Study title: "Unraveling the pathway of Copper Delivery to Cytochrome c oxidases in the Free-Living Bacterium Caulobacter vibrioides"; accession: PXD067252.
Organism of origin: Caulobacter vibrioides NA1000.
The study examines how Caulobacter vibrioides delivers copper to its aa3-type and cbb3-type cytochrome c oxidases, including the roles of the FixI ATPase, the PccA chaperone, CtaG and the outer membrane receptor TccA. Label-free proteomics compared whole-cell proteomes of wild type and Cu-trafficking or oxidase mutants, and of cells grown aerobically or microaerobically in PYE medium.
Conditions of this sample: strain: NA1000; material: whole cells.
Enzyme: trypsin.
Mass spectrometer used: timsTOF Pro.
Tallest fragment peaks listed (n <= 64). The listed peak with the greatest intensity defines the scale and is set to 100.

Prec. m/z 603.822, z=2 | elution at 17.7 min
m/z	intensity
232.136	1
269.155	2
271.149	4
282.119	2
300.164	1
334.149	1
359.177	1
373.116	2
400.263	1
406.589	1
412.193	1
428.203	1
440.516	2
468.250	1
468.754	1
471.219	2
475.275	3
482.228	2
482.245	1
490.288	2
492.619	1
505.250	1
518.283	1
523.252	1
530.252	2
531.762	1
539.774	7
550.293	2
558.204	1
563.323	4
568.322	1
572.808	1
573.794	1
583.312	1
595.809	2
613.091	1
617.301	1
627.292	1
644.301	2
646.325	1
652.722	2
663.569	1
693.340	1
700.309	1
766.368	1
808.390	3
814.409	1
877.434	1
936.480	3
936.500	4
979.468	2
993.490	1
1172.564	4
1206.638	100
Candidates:
1. NRPFEYRPK 90%
PTMs: none; Theoretical neutral mass: 1205.6305 Da; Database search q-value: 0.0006; Protein's organism: Caulobacter vibrioides
Peaks accounted for:
1206.638 p
563.323 y4
936.500 y7
271.149 b2
400.263 y3
468.754 y7++
627.292 b5-NH3
482.245 b7++